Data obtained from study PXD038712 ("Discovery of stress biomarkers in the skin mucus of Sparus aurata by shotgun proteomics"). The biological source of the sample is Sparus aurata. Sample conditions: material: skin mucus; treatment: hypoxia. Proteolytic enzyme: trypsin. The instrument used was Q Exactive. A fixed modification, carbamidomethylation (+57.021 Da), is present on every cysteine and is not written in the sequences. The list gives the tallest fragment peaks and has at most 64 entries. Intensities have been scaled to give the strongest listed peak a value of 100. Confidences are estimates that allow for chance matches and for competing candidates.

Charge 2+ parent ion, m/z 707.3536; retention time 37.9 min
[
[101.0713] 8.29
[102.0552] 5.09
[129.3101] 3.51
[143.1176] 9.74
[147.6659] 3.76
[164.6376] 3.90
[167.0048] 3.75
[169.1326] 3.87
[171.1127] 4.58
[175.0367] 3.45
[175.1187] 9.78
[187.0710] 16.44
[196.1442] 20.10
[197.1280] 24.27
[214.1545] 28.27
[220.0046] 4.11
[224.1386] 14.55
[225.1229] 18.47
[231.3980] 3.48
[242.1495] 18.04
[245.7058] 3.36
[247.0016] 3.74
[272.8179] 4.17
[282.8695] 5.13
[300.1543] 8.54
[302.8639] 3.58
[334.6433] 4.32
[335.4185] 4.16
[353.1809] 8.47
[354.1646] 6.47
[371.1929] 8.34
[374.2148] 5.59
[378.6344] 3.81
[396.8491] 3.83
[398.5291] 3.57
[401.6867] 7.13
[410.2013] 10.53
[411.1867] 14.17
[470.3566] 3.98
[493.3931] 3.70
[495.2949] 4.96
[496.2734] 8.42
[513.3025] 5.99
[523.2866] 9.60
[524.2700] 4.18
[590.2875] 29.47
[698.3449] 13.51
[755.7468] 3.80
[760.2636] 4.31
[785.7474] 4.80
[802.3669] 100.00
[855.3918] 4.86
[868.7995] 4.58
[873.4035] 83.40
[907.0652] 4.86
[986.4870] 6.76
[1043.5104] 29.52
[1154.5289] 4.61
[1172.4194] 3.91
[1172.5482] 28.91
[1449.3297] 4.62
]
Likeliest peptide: QLEGIAPDSEQAR, 0.99
Mods: none | Chemical formula: C58H96N18O23 | Theoretical neutral mass: 1412.6896 Da | Error: +2.2 ppm | Bond coverage: 8 of 12 | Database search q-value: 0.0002 | Protein: Desmoplakin (DSP, A0A671Y523) | Protein's organism: Sparus aurata
Marked peaks:
[
[101.0713] 8.29 (a1)
[102.0552] 5.09 (immonium E)
[129.3101] 3.51 (none)
[143.1176] 9.74 (internal GI-CO)
[147.6659] 3.76 (none)
[164.6376] 3.90 (none)
[167.0048] 3.75 (none)
[169.1326] 3.87 (none)
[171.1127] 4.58 (internal GI)
[175.0367] 3.45 (none)
[175.1187] 9.78 (y1)
[187.0710] 16.44 (internal EG)
[196.1442] 20.10 (none)
[197.1280] 24.27 (none)
[214.1545] 28.27 (a2)
[220.0046] 4.11 (none)
[224.1386] 14.55 (b2-H2O)
[225.1229] 18.47 (b2-NH3)
[231.3980] 3.48 (none)
[242.1495] 18.04 (b2)
[245.7058] 3.36 (none)
[247.0016] 3.74 (none)
[272.8179] 4.17 (none)
[282.8695] 5.13 (none)
[300.1543] 8.54 (internal LEG)
[302.8639] 3.58 (none)
[334.6433] 4.32 (none)
[335.4185] 4.16 (none)
[353.1809] 8.47 (b3-H2O)
[354.1646] 6.47 (b3-NH3)
[371.1929] 8.34 (b3)
[374.2148] 5.59 (y3)
[378.6344] 3.81 (none)
[396.8491] 3.83 (none)
[398.5291] 3.57 (none)
[401.6867] 7.13 (y7++)
[410.2013] 10.53 (b4-H2O)
[411.1867] 14.17 (b4-NH3)
[470.3566] 3.98 (none)
[493.3931] 3.70 (none)
[495.2949] 4.96 (none)
[496.2734] 8.42 (none)
[513.3025] 5.99 (none)
[523.2866] 9.60 (b5-H2O)
[524.2700] 4.18 (b5-NH3)
[590.2875] 29.47 (y5)
[698.3449] 13.51 (precursor-H2O++)
[755.7468] 3.80 (none)
[760.2636] 4.31 (none)
[785.7474] 4.80 (none)
[802.3669] 100.00 (y7)
[855.3918] 4.86 (y8-H2O)
[868.7995] 4.58 (none)
[873.4035] 83.40 (y8)
[907.0652] 4.86 (none)
[986.4870] 6.76 (y9)
[1043.5104] 29.52 (y10)
[1154.5289] 4.61 (none)
[1172.4194] 3.91 (none)
[1172.5482] 28.91 (y11)
[1449.3297] 4.62 (none)
]